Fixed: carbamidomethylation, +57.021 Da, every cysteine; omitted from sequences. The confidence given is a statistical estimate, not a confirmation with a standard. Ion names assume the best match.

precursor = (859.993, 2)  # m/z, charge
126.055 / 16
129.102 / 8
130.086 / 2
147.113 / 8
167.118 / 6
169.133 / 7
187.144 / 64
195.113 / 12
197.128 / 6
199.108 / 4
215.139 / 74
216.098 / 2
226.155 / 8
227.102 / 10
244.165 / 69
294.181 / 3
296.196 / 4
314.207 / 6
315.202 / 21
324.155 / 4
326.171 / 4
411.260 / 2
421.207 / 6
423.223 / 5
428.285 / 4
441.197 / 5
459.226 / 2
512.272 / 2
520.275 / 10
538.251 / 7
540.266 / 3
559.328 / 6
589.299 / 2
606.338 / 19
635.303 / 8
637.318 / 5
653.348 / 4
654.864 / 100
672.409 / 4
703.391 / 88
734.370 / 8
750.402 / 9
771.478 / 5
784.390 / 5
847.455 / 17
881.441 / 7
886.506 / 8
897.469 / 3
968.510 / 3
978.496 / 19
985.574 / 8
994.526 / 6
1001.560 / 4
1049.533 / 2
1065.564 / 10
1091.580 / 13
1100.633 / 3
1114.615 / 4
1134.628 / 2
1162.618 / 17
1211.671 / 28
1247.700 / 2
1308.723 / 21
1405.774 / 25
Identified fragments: {"654.864": "y12^2", "703.391": "y13^2", "215.139": "b2", "244.165": "y2", "187.144": "a2", "1211.671": "y11", "1405.774": "y13", "1308.723": "y12", "315.202": "y3", "606.338": "y11^2", "195.113": "int(PP)", "520.275": "int(PPPEV)", "227.102": "int(PE)", "226.155": "y2-18", "147.113": "y1", "635.303": "int(PPPEVD)", "129.102": "y1-18", "886.506": "y8", "985.574": "y9", "538.251": "int(PPEVD)", "197.128": "b2-18", "314.207": "b3", "167.118": "int(PP-28)", "421.207": "int(PPPE)", "559.328": "y5", "423.223": "int(PPEV)", "441.197": "int(PEVD)", "771.478": "y7", "637.318": "int(PPEVDV)", "428.285": "y4", "199.108": "int(PE-28)", "1114.615": "y10", "296.196": "b3-18", "653.348": "int(PEVDVI)", "326.171": "int(PEV)", "324.155": "int(PPE)", "672.409": "y6", "540.266": "int(PEVDV)", "294.181": "int(VPP)", "130.086": "y1-17", "459.226": "int(DVIM)", "411.260": "b4"}
First choice: TIVPPPEVDVIMIAPK, 0.99
Mods: none | Molecular formula: C80H135N17O22S | Protein: Ketol-acid reductoisomerase (NADP(+)) (ilvC, A3DIE1) | Protein positions: 116-131 | Protein's organism: Acetivibrio thermocellus

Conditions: Sample details: organism: SEM1b microbial consortium (Ruminiclostridium thermocellum, Coprothermobacter proteolyticus, Methanothermobacter thermautotrophicus and others); material: cells from culture; medium: spruce cellulose medium; time: 13 h. Proteins were cut into peptides with trypsin. Peptides were fragmented with HCD and the spectra were recorded on Q Exactive.